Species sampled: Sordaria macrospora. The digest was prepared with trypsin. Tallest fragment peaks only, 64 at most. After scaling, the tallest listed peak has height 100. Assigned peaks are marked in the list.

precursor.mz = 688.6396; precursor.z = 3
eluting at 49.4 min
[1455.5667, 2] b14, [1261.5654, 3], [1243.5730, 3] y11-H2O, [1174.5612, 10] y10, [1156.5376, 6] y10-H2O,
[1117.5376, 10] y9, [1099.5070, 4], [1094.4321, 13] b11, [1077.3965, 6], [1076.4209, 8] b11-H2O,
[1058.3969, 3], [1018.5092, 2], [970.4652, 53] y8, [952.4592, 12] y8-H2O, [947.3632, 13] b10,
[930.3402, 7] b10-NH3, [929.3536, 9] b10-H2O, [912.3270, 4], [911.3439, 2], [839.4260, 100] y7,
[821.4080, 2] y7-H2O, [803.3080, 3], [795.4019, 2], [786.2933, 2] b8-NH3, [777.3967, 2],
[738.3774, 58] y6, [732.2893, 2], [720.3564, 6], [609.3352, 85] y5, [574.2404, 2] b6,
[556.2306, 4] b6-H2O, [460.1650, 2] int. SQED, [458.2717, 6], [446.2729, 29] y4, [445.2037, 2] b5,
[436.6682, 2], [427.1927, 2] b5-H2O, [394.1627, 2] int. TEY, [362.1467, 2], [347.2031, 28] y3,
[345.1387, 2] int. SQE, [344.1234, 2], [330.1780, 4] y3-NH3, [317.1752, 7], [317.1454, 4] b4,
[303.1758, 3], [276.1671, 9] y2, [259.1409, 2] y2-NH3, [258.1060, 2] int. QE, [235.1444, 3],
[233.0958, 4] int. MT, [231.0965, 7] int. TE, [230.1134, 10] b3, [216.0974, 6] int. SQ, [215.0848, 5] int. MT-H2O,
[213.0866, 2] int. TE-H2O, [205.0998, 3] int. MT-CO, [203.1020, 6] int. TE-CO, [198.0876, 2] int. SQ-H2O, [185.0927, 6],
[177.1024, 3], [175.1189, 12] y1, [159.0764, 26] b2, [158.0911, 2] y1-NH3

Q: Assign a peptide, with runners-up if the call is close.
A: SAASQEDNSGFMTEYVATR
Probability: 99%
Alternative assignments: nothing close

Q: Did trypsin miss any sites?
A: None present.

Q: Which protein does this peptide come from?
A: Mitogen-activated protein kinase (mak2, A0A8S8ZLN6), residues 168 to 186; the same sequence is also encoded elsewhere (other genes: 2).

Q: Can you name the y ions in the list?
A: y1, y2, y3, y4, y5, y6, y7, y8, y9 and y10.